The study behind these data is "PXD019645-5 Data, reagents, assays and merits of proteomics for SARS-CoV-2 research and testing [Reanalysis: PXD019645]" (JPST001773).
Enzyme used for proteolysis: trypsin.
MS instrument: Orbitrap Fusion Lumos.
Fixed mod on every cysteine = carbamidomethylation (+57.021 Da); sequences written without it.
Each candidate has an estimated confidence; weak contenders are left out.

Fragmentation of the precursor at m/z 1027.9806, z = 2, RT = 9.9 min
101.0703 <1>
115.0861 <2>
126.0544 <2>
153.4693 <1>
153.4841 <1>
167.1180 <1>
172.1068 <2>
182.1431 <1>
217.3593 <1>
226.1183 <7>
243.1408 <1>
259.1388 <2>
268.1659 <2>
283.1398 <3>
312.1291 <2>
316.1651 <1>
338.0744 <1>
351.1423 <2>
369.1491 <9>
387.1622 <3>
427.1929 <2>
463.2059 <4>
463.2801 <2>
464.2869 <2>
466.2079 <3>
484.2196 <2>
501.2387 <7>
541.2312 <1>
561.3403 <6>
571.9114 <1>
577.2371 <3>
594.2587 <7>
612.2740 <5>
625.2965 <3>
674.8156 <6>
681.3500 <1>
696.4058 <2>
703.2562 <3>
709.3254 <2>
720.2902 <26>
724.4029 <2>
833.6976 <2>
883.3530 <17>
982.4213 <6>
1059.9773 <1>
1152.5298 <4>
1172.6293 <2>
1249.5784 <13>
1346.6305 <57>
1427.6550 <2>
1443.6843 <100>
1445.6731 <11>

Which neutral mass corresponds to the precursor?
Computed: 2053.947 Da. Method: (m/z − 1.00728) × 2.

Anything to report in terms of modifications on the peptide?
None.

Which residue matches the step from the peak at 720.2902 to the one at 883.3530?
Gap of 163.0628 observed, consistent with residue mass 163.0633 for tyrosine (Y).

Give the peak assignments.
mz,ion
463.21,y4
720.29,y6 +PC
883.35,y7 +Y
982.42,y8 +V
1152.53,y10 +GL
1249.58,y11 +P
625.30,y11^2+
1346.63,y12 +P
1443.68,y13 +P
387.16,b6
484.22,b7 +P
612.27,b8 +Q
709.33,b9 +P
312.13,b5-18
369.15,b6-18
466.21,b7-18
594.26,b8-18
101.07,a2
226.12,internal PQ
268.17,internal PGL
283.14,internal GPQ
464.29,internal PPGLV
561.34,internal PPPGLV

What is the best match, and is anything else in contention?
AGGGSGPQPPPGLVYPCGACR
Confidence: almost certain
Competing matches: none found

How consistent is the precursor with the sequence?
The theoretical value, m/z 1027.9804, yields a relative error of +0.2 ppm.

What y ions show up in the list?
y4, y6, y7, y8, y10, y11, y12 and y13.

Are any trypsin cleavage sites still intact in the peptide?
Missed sites: 0.

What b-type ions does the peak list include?
b6, b7, b8 and b9.